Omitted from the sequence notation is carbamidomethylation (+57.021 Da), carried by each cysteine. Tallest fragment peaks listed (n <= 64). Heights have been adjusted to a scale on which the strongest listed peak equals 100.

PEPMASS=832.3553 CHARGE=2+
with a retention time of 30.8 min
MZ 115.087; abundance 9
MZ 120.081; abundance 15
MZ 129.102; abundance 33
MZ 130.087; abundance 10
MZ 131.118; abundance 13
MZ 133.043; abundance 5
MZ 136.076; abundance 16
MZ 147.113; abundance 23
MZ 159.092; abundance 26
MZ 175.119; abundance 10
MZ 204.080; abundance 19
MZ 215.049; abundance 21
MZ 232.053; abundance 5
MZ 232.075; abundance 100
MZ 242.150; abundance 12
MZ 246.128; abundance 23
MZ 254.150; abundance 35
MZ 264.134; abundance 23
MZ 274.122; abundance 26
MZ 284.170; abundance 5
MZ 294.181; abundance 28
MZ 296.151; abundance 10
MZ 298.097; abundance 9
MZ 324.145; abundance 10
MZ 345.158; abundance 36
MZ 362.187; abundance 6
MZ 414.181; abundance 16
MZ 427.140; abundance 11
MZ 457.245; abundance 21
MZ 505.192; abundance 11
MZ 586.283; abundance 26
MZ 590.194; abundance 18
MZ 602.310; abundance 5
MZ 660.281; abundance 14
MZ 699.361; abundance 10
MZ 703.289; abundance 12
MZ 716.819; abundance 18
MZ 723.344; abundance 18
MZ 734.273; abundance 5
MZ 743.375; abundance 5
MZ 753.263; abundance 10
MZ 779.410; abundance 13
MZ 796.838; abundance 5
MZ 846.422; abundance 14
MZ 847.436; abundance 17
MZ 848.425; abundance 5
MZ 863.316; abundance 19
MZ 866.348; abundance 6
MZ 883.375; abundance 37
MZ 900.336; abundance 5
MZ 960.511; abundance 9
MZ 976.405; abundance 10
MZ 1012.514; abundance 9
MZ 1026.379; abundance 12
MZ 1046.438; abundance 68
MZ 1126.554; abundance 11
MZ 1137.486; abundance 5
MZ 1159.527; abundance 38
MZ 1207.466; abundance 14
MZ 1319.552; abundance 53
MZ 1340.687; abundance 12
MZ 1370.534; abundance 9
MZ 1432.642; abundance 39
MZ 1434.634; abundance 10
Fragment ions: 147.113 y1, 294.181 y2, 457.245 y3, 586.283 y4, 723.344 y5, 883.375 y6, 1046.438 y7, 1159.527 y8, 1319.552 y9, 660.281 y9++, 1432.642 y10, 716.819 y10++, 796.838 y11++, 232.075 b2, 345.158 b3, 505.192 b4, 1207.466 b9, 1370.534 b10, 129.102 y1-H2O, 130.087 y1-NH3, 866.348 y6-NH3, 204.080 a2, 246.128 int CL-CO, 274.122 int CL, 298.097 int CH, 427.140 int CHE, 120.081 imm(F), 133.043 imm(C(cam)), 136.076 imm(Y)
Best hit: ACLCLYCHEYFK
Reliability: confident, 99%
Molecular formula: C74H106N18O20S3
Bonds covered: 11 of 11
Protein: Protein S100-A3 (S100A3, P33764)
Measured neutral mass: 1662.696 Da

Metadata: Biological source: Homo sapiens. Conditions of this sample: run type: fraction series; strain: MHCC97H; material: cells; health: hepatocellular carcinoma; method: Q Exactive, data-dependent LC-MS/MS; fraction: fraction 10. Fragmented by HCD.